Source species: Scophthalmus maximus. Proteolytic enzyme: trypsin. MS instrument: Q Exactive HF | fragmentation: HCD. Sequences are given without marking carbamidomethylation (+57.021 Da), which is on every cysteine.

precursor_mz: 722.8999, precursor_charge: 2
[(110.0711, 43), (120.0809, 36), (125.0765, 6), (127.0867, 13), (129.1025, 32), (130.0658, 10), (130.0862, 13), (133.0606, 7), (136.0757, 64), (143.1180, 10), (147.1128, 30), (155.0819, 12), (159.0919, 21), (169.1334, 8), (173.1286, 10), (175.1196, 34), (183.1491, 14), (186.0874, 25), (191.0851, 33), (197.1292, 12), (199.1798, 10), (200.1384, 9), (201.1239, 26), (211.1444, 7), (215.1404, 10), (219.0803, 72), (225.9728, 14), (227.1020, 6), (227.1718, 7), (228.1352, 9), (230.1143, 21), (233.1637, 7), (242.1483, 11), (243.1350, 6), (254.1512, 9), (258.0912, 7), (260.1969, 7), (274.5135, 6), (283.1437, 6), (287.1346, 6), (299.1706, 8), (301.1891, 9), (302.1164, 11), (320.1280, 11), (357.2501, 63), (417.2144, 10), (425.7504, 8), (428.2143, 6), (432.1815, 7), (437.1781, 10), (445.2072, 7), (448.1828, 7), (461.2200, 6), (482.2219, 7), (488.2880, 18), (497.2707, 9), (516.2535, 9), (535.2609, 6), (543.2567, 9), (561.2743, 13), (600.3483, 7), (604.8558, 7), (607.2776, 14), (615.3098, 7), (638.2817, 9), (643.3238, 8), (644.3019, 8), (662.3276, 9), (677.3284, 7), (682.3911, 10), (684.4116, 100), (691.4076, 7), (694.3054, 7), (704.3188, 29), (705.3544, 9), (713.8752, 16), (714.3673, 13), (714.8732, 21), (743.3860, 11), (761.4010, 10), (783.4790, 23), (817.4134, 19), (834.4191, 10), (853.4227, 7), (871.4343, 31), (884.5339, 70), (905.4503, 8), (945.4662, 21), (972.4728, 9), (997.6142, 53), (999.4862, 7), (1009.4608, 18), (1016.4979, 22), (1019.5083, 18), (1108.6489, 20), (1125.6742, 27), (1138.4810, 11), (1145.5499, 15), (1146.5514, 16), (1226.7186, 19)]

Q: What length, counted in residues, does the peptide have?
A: Residue count: 13.

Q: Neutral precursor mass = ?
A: M = (m/z − 1.00728) × 2 = 1443.785 Da.

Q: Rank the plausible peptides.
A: M(ox)ATQLTVPVMPIK, 0.99

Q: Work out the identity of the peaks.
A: 147.1128 -> y1, 260.1969 -> y2, 357.2501 -> y3, 488.2880 -> y4, 684.4116 -> y6, 783.4790 -> y7, 884.5339 -> y8, 997.6142 -> y9, 1125.6742 -> y10, 1226.7186 -> y11, 219.0803 -> b2, 320.1280 -> b3, 448.1828 -> b4, 561.2743 -> b5, 662.3276 -> b6, 129.1025 -> y1-18, 130.0862 -> y1-17, 1108.6489 -> y10-17, 604.8558 -> y11-18^2, 155.0819 -> b2-64, 302.1164 -> b3-18, 497.2707 -> b5-64, 543.2567 -> b5-18, 644.3019 -> b6-18, 743.3860 -> b7-18, 191.0851 -> a2

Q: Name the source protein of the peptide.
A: 60S ribosomal protein L13 (rpl13, A0A2U9BCE2), residues 146 to 158.

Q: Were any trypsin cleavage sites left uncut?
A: No missed cleavages.

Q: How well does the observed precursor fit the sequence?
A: The m/z calculates to 722.8987, so the error is +1.6 ppm.

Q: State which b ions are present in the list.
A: b2, b3, b4, b5 and b6.